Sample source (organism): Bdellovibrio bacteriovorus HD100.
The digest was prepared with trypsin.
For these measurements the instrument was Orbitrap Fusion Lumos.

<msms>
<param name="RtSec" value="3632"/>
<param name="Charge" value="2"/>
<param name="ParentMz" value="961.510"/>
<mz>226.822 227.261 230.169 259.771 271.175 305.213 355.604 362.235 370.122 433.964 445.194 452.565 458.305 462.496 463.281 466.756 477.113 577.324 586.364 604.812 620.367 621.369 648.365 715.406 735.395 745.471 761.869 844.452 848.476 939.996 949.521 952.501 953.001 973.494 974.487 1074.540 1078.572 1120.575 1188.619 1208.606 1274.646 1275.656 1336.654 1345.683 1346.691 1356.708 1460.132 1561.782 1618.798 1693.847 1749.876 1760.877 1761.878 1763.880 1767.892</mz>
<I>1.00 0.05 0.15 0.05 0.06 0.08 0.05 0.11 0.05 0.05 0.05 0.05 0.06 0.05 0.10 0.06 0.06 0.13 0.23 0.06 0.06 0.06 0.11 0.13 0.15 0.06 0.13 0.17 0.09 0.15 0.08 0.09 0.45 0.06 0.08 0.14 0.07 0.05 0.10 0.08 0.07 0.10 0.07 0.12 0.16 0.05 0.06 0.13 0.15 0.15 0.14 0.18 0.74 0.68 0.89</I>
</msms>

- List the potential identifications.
  [+304.2071]-GTNASLTEEEQGILR - confident, 99%

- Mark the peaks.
  953.001 precursor-NH3++
586.364 y5
844.452 y7
1346.691 y12 isotope
735.395 b5
1074.540 y9
577.324 b3
715.406 y6
1345.683 y12
362.235 b1
648.365 b4
1275.656 y11 isotope
463.281 b2
848.476 b6
952.501 precursor-H2O++
305.213 whole tag
949.521 b7
1274.646 y11
1078.572 b8
1336.654 b10
973.494 y8
458.305 y4
620.367 a4
271.175 y2-NH3